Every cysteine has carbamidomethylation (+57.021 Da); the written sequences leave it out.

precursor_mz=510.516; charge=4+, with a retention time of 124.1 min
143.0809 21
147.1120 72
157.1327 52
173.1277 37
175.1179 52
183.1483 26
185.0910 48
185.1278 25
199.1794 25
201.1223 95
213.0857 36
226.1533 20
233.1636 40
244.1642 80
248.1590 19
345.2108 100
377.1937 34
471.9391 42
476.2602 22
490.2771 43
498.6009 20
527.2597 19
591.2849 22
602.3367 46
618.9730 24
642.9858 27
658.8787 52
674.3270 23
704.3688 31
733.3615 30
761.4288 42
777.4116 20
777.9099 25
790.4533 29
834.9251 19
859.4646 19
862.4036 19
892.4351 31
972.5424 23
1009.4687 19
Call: LAADDFRLKFENELAMR
Conf.: high, 99%
PTMs: none
Chemical formula: C90H143N25O27S
Theoretical neutral mass: 2038.0306 Da
Share of listed intensity explained: 28%
Bonds covered: 10 of 16
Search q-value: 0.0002
Source protein: Keratin, type I cytoskeletal 13-like (LOC115575999, A0A671WEC4)
Protein positions: 179-195
Taxon: Sparus aurata
Order not shown by the fragments: L1-A2, F6-K9, N12-E13, A15-M16
Fragment assignments:
157.1327  a2
175.1179  y1
185.1278  b2
377.1937  y3
490.2771  y4
618.9730  y15^3+
733.3615  y6
777.4116  y12^2+
777.9099  y12^2+ isotope
834.9251  y13^2+
862.4036  y7
892.4351  y14^2+
1009.4687  y8

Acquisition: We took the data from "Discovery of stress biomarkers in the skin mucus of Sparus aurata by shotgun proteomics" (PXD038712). Species sampled: Sparus aurata. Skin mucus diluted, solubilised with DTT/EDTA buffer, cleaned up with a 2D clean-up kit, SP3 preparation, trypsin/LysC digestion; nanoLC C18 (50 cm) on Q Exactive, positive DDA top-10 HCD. The sample: material: skin mucus; treatment: hypoxia. The digesting enzyme was trypsin. Acquisition was done on Q Exactive.